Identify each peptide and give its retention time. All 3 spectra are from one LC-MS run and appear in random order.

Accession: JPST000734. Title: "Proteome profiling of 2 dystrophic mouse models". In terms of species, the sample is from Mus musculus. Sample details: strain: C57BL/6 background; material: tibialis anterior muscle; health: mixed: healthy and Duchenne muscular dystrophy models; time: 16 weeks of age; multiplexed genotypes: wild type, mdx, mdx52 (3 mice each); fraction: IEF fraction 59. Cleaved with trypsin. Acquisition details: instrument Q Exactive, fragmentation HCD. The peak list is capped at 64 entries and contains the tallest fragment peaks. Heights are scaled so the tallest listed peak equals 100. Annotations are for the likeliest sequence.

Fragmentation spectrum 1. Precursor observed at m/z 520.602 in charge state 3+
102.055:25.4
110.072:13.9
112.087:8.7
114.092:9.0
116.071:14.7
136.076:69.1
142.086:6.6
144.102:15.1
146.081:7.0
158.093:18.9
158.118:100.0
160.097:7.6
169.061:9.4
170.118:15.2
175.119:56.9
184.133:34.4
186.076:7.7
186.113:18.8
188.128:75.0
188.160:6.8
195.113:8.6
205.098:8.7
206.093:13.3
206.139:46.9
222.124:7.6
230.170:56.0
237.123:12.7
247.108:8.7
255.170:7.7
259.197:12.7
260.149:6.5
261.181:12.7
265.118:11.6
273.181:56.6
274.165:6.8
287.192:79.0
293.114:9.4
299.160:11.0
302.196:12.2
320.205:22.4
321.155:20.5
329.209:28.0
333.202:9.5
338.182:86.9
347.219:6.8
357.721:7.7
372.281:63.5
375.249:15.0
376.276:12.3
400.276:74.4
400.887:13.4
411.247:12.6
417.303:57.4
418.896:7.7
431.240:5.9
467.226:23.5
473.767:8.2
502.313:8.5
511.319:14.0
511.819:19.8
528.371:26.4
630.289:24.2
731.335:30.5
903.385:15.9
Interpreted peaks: 175.119 is y1, 338.182 is y2, 467.226 is y3, 630.289 is y4, 731.335 is y5, 903.385 is y7, 528.371 is b3, 329.209 is b4 2+, 357.721 is b5 2+, 158.093 is y1-NH3, 321.155 is y2-NH3, 320.205 is b4-H2O 2+, 102.055 is immonium E, 112.087 is immonium R-NH3, 136.076 is immonium Y, 230.170 is cleaved tag
Top hit: GLK[TMT6plex]EGDTYEYR
Confidence in the match: 0.99
RT (min): 23.3

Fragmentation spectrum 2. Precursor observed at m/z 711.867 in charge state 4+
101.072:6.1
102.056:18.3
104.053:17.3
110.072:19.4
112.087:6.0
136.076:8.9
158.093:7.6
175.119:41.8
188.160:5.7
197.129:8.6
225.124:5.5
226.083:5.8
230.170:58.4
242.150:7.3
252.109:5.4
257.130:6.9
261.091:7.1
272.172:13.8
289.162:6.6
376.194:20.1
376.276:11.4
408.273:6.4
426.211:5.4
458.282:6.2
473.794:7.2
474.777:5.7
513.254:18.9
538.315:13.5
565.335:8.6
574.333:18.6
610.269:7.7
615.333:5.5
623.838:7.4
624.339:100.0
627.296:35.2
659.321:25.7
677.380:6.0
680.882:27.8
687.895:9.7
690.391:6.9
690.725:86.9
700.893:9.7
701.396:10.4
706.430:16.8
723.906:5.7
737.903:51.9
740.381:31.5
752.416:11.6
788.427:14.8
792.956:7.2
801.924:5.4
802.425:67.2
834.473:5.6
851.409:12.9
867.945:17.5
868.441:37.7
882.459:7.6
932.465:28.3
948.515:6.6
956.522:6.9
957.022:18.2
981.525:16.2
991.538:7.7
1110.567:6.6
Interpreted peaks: 175.119 is y1, 289.162 is y2, 376.194 is y3, 513.254 is y4, 257.130 is y4 2+, 627.296 is y5, 740.381 is y6, 868.441 is y7, 981.525 is y8, 1110.567 is y9, 458.282 is b1, 408.273 is b2 2+, 473.794 is b3 2+, 538.315 is b4 2+, 624.339 is b6 2+, 680.882 is b7 2+, 737.903 is b8 2+, 802.425 is b9 2+, 867.945 is b10 2+, 932.465 is b11 2+, 158.093 is y1-NH3, 610.269 is y5-NH3, 851.409 is y7-NH3, 426.211 is y7-NH3 2+, 615.333 is b6-H2O 2+, 242.150 is internal-IQ, 252.109 is internal-NH, 261.091 is internal-ME, 101.072 is immonium Q, 102.056 is immonium E, 104.053 is immonium M, 110.072 is immonium H, 112.087 is immonium R-NH3, 230.170 is cleaved tag
Top hit: [TMT6plex]-K[Succinyl]K[TMT6plex]MEGDLNEMEIQLNHSNR
Confidence in the match: 0.90
RT (min): 42.6

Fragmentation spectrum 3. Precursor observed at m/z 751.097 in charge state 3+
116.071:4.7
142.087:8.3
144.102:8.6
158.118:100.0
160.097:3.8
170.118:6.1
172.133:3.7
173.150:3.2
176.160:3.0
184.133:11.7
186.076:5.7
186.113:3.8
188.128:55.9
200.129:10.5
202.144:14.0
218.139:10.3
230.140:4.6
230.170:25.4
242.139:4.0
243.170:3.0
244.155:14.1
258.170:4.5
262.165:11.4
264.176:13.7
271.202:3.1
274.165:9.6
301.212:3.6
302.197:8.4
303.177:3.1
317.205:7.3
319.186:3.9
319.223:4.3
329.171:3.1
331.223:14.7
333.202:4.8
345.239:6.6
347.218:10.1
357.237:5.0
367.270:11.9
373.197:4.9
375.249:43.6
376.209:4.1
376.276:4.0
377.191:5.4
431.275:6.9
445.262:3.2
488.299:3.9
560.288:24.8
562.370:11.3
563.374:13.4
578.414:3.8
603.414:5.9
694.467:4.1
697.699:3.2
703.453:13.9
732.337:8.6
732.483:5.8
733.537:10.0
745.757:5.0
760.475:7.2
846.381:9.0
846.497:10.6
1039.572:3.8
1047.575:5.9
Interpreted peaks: 376.276 is y1, 733.537 is y2, 367.270 is y2 2+, 603.414 is y4 2+, 703.453 is y6 2+, 760.475 is y7 2+, 846.497 is y9 2+, 317.205 is b1, 445.262 is b2, 560.288 is b3, 732.337 is b5, 846.381 is b6, 230.170 is cleaved tag
Top hit: [TMT6plex]-SQDGN[Deamidated]NAEK[TMT6plex]DK[TMT6plex]K[TMT6plex]
Confidence in the match: 0.95
RT (min): 17.8